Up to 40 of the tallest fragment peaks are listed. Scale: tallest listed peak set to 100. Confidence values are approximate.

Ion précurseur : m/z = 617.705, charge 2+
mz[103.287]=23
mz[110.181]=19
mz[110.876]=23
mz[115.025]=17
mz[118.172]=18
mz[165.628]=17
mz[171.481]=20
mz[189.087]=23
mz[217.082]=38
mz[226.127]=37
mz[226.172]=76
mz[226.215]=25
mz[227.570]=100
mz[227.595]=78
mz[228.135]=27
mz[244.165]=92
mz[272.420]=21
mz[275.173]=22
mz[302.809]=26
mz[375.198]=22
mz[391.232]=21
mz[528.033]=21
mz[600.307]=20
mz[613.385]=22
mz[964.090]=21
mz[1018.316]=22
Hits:
1) SEC[Methylthio]NM[Oxidation]C[Methylthio]NTPK (60%)
2) something else (40%)
Neutral mass: 1233.395 Da
Fragment matches: 244.165 is y2; 1018.316 is y8; 217.082 is b2; 189.087 is a2

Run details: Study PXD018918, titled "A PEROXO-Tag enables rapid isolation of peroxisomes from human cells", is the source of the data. Sample organism: Homo sapiens. The proteins were cleaved with trypsin. The instrument used was Q Exactive HF-X.